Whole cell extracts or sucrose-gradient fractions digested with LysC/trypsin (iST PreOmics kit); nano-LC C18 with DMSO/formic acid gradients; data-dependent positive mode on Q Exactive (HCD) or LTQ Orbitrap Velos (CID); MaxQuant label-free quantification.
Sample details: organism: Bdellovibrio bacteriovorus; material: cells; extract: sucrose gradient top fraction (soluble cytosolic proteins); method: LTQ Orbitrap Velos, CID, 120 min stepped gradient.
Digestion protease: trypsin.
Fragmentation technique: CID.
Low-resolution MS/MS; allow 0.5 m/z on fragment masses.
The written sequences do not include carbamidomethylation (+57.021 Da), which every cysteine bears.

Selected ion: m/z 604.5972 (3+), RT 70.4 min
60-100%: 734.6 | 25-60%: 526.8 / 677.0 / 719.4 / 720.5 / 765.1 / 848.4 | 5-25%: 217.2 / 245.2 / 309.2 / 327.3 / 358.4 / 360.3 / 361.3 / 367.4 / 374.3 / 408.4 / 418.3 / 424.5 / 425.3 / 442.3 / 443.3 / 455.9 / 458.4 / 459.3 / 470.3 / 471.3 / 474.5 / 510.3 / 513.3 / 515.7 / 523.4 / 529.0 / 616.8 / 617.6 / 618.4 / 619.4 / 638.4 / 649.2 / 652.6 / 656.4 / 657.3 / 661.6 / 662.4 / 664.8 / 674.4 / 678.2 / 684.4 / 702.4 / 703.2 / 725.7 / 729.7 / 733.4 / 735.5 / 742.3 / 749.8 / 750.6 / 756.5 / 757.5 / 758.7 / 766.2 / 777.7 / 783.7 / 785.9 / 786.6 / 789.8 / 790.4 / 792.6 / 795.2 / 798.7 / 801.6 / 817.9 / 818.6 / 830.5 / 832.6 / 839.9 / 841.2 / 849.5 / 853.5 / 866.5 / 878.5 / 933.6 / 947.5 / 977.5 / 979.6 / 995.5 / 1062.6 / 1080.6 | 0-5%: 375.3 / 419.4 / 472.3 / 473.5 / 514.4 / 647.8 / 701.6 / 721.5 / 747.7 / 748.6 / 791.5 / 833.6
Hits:
* ESQDM[Oxidation]IPFDEDDRAK	99%
Mods: oxidation on M5
Elemental formula: C74H114N20O31S
Theoretical neutral mass: 1810.7680 Da
Error: +1.0 ppm
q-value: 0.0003
Protein match: Chemotaxis protein (B9G79_11460, A0A1Z3N9I8)
Position in protein: 528-542
Organism: Bdellovibrio bacteriovorus
Neutral mass: 1810.770 Da
Fragment annotation: 374.3: y3; 733.4: y6; 848.4: y7; 995.5: y8; 677.0: y11^2+; 734.6: y12^2+; 798.7: y13^2+; 217.2: b2; 471.3: y4-H2O; 526.8: y13-H2O^3+; 442.3: b4-H2O; 702.4: b6-H2O; 375.3: y3 isotope; 443.3: b4-H2O isotope; 849.5: y7 isotope